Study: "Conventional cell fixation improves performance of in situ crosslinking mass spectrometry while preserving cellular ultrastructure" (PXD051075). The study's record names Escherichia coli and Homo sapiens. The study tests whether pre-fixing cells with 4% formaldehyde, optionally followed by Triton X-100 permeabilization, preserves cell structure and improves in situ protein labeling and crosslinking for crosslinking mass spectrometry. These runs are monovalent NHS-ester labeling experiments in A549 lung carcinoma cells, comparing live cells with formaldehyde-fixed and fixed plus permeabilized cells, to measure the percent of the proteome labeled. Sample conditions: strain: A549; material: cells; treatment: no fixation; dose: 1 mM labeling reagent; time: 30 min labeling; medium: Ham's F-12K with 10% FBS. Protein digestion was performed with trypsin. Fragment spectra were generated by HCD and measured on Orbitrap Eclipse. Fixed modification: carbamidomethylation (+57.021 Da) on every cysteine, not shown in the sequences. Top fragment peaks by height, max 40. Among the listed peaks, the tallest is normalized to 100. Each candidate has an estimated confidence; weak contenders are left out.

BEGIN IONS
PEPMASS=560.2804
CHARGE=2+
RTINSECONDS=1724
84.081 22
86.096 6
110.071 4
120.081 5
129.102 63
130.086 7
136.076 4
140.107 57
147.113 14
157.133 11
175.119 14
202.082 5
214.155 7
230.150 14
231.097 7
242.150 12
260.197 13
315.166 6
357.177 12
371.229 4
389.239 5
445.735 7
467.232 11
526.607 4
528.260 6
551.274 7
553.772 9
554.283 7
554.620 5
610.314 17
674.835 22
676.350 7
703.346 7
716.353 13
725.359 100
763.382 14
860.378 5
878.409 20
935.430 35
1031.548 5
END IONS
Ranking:
1) K(+56.03)GDSSAEELK	85%
2) (+56.03)-KGDSSAEELK	5%
Localization is not certain.
Mods: propionylation on K1 | Explained intensity: 44% | Protein: Large ribosomal subunit protein eL13 (RPL13, P26373) | Residues: 136-145 | Observed mass: 1118.546 Da | Order not shown by the fragments: S5-E7
What each peak is for the leading candidate:
m/z 147.11: y1
m/z 260.20: y2
m/z 389.24: y3
m/z 676.35: y6
m/z 763.38: y7
m/z 878.41: y8
m/z 935.43: y9
m/z 242.15: b2
m/z 357.18: b3
m/z 129.10: y1-H2O
m/z 130.09: y1-NH3
m/z 371.23: y3-H2O
m/z 157.13: a1
m/z 214.16: a2
m/z 551.27: p-H2O^2
m/z 84.08: immonium K-NH3
m/z 86.10: immonium L/I